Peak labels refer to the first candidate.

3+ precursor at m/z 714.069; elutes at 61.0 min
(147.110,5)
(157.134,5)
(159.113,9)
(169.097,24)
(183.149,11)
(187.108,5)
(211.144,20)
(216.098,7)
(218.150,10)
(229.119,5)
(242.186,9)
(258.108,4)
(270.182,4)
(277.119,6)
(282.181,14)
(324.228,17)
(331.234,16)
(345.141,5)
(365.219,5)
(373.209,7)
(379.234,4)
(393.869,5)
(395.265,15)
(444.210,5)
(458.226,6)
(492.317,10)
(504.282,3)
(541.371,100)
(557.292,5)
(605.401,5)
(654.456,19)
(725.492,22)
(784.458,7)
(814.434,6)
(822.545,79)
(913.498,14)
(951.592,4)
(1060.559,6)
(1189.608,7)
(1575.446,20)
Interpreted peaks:
mz,ion
147.110,y1
218.150,y2
331.234,y3
541.371,y5
654.456,y6
725.492,y7
822.545,y8
951.592,y9
187.108,b2
444.210,b4
557.292,b5
784.458,b7
913.498,b8
1060.559,b9
1189.608,b10
169.097,b2-H2O
159.113,a2
216.098,int(SQ)
229.119,int(VE)
242.186,int(LK)
258.108,int(QE)
277.119,int(EF)
282.181,int(PAI)
345.141,int(SQE)
379.234,int(PAIP)
458.226,int(SQEL)
605.401,int(PAIPII)
Proposed sequence: VSQELKVEFEEPAIPIIAK
Confidence: 99%
Mods: none | Formula: C99H162N22O30 | Calculated mass: 2139.1827 Da | Share of listed intensity explained: 76% | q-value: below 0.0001 | Precursor neutral mass: 2139.185 Da | Order taken from the database: V1-S2, Q3-E4, K6-V7, P15-I16
Likely co-fragmented peptide: LPIAPDVTEEELTPEEISR, 3+, precursor 713.37. Ions: b2 211.144, b3 324.228, b4 395.265, b5 492.317, y4 504.282

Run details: Source organism: Schistosoma mansoni. Conditions of this sample: material: esophageal fragment; time: adult, 45 days after mouse infection. Digestion was done with trypsin.